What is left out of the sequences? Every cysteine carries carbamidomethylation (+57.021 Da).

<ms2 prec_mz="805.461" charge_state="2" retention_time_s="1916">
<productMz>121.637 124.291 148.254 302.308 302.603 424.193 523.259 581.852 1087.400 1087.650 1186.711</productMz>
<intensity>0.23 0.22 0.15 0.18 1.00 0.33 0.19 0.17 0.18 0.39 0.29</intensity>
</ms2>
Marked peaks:
- y10, 1087.650
- y11 +V, 1186.711
- b5, 424.193
- b6 +V, 523.259
Sequence: SAAGHVVLGVVGYKPR
Match probability: 0.60
Close rivals: none in contention

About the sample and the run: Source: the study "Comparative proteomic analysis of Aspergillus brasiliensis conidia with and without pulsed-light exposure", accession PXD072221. Biological source: Aspergillus brasiliensis CBS 101740. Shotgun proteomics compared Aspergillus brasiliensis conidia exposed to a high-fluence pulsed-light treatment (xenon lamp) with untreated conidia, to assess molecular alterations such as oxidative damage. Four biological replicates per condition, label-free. Recorded for this sample: strain: CBS 101740; material: conidia; treatment: untreated control; dose: 0 J/cm2. Digestion of the proteins employed trypsin. The data come from Q Exactive HF.